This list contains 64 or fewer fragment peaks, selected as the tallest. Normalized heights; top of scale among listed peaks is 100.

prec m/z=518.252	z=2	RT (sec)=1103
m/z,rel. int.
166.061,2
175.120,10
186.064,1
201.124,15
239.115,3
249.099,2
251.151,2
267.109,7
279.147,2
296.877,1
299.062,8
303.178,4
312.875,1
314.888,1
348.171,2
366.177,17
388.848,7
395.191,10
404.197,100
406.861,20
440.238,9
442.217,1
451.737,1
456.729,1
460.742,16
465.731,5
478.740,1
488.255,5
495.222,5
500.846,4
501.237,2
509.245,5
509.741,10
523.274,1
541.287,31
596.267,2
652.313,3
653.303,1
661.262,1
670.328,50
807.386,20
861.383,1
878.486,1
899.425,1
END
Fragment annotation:
175.120  y_1 +R
303.178  y_2 +Q
440.238  y_3 +H
541.287  y_4 +T
670.328  y_5 +E
807.386  y_6 +H
404.197  y_6++
460.742  y_7++ +I
366.177  b_3 +DIH
495.222  b_4 +E
596.267  b_5 +T
861.383  b_7 +HQ
523.274  y_4-H2O
652.313  y_5-H2O
653.303  y_5-NH3
395.191  y_6-H2O++
451.737  y_7-H2O++
348.171  b_3-H2O
201.124  a_2
509.245  prec-H2O++
509.741  prec-NH3++
239.115  int(TH)
249.099  int(HE-H2O)
251.151  int(IH)
267.109  int(HE)
Best hit: DIHETHQR, 99%
Mods: none
Chemical formula: C42H66N16O15
Calculated monoisotopic mass: 1034.4894 Da
Share of listed intensity explained: 83%
Cleavages seen: 7 of 7
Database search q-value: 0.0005
Measured neutral mass: 1034.489 Da

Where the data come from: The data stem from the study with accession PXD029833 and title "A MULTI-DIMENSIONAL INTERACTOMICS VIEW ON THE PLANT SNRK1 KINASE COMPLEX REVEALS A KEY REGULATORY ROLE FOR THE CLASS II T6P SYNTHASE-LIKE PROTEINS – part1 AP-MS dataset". The sample was prepared from Arabidopsis thaliana. Proteolysis: trypsin.